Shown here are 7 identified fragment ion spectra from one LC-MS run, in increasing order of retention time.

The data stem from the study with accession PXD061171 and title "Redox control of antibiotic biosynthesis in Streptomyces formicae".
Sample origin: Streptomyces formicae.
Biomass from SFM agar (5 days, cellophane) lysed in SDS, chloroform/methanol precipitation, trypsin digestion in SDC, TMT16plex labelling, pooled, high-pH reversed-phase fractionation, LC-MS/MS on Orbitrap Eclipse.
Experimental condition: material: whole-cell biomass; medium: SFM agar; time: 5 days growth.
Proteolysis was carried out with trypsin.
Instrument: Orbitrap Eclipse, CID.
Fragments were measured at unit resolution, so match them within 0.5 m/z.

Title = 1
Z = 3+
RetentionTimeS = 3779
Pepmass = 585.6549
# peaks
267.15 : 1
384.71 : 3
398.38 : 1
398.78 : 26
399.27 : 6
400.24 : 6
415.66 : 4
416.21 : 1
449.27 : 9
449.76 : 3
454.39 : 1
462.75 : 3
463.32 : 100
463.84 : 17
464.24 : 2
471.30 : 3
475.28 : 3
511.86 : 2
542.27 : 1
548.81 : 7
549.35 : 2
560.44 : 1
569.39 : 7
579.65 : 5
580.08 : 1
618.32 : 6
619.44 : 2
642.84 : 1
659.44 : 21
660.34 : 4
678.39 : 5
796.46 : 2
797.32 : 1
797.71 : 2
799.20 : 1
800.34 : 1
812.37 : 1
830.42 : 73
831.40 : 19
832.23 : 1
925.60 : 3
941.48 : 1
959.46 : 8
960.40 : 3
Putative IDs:
1) (+304.21)-VALAHEPDFAPGAR, 99%
Monoisotopic mass: 1753.9436 Da
Cleavages seen: 7 of 13
Matched peaks:
- b5++, 398.78
- y8++, 415.66
- b6++, 463.32
- y5, 471.30
- b2, 475.28
- y10++, 548.81
- b8++, 569.39
- y6, 618.32
- y6 isotope, 619.44
- b4, 659.44
- b4 isotope, 660.34
- b10++, 678.39
- b5, 796.46
- b5 isotope, 797.32
- y8, 830.42
- y8 isotope, 831.40
- b6, 925.60
- y9, 959.46
- y9 isotope, 960.40

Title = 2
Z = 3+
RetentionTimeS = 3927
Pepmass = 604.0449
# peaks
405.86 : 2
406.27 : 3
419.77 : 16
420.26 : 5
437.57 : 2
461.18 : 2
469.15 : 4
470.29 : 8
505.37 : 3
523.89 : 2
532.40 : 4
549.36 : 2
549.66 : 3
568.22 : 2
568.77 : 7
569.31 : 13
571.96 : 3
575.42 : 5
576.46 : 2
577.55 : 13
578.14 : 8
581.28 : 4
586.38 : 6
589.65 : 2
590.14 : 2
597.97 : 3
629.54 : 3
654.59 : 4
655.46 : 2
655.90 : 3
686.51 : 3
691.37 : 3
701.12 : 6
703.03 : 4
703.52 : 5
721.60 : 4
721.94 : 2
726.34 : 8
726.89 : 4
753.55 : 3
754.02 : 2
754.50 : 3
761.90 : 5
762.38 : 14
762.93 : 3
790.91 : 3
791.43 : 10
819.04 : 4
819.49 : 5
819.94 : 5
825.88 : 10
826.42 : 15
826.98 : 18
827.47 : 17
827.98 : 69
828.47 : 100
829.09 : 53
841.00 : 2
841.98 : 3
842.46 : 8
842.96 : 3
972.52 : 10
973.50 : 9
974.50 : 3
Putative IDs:
1) (+304.21)-TK(+304.21)PQFVAAALR, 90%
Monoisotopic mass: 1809.1122 Da
Cleavages seen: 3 of 10
Matched peaks:
- b1, 406.27
- b2++, 419.77
- b9++, 762.38
- y9, 972.52

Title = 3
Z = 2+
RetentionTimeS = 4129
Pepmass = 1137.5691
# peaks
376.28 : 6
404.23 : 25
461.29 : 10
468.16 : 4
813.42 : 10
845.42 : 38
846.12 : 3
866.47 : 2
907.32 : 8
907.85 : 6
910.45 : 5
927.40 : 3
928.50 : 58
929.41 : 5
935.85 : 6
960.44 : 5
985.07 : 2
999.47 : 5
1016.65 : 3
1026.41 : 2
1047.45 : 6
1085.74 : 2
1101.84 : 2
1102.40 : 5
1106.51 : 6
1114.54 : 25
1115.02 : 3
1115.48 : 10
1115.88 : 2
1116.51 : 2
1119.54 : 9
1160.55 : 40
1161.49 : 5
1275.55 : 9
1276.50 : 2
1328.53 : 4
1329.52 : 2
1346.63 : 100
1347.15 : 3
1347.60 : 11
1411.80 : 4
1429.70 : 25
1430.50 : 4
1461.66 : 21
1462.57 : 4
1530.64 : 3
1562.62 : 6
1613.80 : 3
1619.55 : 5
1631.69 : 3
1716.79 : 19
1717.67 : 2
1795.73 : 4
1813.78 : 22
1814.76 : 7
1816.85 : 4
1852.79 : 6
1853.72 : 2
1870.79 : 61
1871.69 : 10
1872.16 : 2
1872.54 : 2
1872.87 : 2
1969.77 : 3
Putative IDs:
1) (+304.21)-VGPPGTDADLSDTTGQWPR, 99%
Monoisotopic mass: 2273.1249 Da
Cleavages seen: 14 of 18
Matched peaks:
- a1, 376.28
- b1, 404.23
- b2, 461.29
- b6, 813.42
- y7, 845.42
- y17++, 907.32
- b7-H2O, 910.45
- b7, 928.50
- b7 isotope, 929.41
- y18++, 935.85
- y8, 960.44
- b8, 999.47
- y9, 1047.45
- b9, 1114.54
- y10, 1160.55
- y10 isotope, 1161.49
- y11, 1275.55
- y11 isotope, 1276.50
- y12-H2O, 1328.53
- y12, 1346.63
- b12-H2O, 1411.80
- b12, 1429.70
- y13, 1461.66
- y13 isotope, 1462.57
- b13, 1530.64
- y14, 1562.62
- b14-H2O, 1613.80
- b14, 1631.69
- y16, 1716.79
- y16 isotope, 1717.67
- y17-H2O, 1795.73
- y17, 1813.78
- y17 isotope, 1814.76
- b16, 1816.85
- y18-H2O, 1852.79
- y18, 1870.79
- y18 isotope, 1871.69

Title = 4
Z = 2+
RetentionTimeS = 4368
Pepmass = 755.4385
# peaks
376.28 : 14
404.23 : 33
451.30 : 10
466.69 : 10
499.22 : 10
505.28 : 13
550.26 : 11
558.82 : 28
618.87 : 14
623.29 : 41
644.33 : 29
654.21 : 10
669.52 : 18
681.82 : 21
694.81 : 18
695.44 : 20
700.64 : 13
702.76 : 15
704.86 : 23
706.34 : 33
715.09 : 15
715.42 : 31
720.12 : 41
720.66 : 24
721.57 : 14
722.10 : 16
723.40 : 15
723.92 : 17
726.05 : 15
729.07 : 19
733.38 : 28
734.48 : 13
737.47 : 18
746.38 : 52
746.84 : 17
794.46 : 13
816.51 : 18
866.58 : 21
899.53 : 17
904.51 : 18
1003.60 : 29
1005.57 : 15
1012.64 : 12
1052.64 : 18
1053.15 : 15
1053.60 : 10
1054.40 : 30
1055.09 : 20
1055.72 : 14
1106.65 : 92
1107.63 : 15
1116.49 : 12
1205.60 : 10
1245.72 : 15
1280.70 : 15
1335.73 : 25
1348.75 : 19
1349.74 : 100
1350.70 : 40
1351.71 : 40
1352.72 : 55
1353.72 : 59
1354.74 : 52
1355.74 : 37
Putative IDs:
1) (+304.21)-VTTFLGGANAVR, 90%
Monoisotopic mass: 1508.8636 Da
Cleavages seen: 5 of 11
Matched peaks:
- a1, 376.28
- b1, 404.23
- b2, 505.28
- y7, 644.33
- precursor-H2O++, 746.38
- b5, 866.58
- y9, 904.51
- y10, 1005.57
- y11, 1106.65
- y11 isotope, 1107.63
- b11, 1335.73

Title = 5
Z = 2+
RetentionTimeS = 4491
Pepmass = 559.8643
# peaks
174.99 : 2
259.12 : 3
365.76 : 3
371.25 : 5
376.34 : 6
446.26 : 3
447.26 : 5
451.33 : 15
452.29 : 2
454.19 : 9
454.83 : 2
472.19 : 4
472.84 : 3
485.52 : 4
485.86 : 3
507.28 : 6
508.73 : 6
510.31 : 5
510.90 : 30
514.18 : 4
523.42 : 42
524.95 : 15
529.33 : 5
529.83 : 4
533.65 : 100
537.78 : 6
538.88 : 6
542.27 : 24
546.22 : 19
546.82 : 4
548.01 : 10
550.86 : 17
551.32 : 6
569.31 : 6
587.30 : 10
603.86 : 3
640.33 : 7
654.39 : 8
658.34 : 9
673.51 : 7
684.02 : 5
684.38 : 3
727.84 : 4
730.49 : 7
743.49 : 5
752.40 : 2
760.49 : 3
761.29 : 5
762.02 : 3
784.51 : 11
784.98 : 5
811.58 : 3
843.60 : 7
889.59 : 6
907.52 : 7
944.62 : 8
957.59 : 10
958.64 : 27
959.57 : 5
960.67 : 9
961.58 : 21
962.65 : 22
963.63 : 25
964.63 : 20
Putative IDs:
1) (+304.21)-AALLGLTR, 90%
Monoisotopic mass: 1117.7144 Da
Cleavages seen: 6 of 7
Matched peaks:
- y1, 174.99
- y2-NH3, 259.12
- y3-H2O, 371.25
- b1, 376.34
- y4, 446.26
- b2, 447.26
- b3-H2O or y5-NH3, 542.27
- precursor-H2O++, 550.86
- y6-H2O, 654.39
- b4, 673.51
- b5, 730.49
- y7, 743.49
- b6, 843.60
- b7, 944.62

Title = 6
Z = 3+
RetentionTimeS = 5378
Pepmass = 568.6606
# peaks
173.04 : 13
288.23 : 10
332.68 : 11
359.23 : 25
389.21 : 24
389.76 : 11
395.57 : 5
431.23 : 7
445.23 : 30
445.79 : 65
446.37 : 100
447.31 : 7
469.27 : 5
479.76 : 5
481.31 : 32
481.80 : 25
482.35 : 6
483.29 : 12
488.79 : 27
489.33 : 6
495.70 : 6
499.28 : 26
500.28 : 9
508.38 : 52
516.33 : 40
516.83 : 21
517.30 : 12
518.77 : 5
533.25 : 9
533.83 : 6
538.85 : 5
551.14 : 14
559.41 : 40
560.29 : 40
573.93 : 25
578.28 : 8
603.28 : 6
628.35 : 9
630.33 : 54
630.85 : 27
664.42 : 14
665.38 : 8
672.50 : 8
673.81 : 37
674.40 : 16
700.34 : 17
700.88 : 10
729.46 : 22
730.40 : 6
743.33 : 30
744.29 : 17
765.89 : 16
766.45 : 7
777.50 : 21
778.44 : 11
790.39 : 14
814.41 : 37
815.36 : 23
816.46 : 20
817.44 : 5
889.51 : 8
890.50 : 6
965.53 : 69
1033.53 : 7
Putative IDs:
1) (+304.21)-IVM(+15.99)LLADEPNIR, 90%
Monoisotopic mass: 1702.9612 Da
Cleavages seen: 8 of 11
Matched peaks:
- y2, 288.23
- b5++, 445.79
- b6++, 481.80
- a2, 489.33
- y4, 499.28
- y4 isotope, 500.28
- b7++, 538.85
- b8++, 603.28
- y5, 628.35
- b3, 664.42
- b3 isotope, 665.38
- y6, 743.33
- y6 isotope, 744.29
- b11++, 765.89
- b4, 777.50
- b4 isotope, 778.44
- y7, 814.41
- y7 isotope, 815.36

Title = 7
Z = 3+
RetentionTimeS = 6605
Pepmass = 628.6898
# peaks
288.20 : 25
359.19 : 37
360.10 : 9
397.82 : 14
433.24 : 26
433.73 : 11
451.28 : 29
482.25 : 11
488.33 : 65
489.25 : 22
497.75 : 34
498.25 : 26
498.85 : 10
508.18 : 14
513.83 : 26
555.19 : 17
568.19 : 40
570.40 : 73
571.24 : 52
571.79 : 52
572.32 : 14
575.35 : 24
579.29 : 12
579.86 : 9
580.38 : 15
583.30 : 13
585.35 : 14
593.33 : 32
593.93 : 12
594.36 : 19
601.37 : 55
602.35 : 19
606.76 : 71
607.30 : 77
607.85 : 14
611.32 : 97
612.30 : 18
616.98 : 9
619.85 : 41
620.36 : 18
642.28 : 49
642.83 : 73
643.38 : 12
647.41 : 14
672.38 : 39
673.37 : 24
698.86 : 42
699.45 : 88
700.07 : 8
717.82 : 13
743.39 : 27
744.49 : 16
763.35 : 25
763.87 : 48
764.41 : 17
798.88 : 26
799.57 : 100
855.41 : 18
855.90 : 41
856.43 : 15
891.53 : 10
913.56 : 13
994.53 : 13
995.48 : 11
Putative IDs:
1) (+304.21)-AASLFAEFAALEALR, 99%
Monoisotopic mass: 1883.0477 Da
Cleavages seen: 9 of 14
Matched peaks:
- y2, 288.20
- y3, 359.19
- y3 isotope, 360.10
- y4, 488.33
- y4 isotope, 489.25
- b7++, 497.75
- b8++, 571.79
- y5-H2O, 583.30
- y5, 601.37
- y5 isotope, 602.35
- b9++, 607.30
- b10++, 642.83
- b4, 647.41
- y6, 672.38
- b11++, 698.86
- y7, 743.39
- y7 isotope, 744.49
- b12++, 763.87
- b13++, 798.88
- b14++, 855.90
- b7, 994.53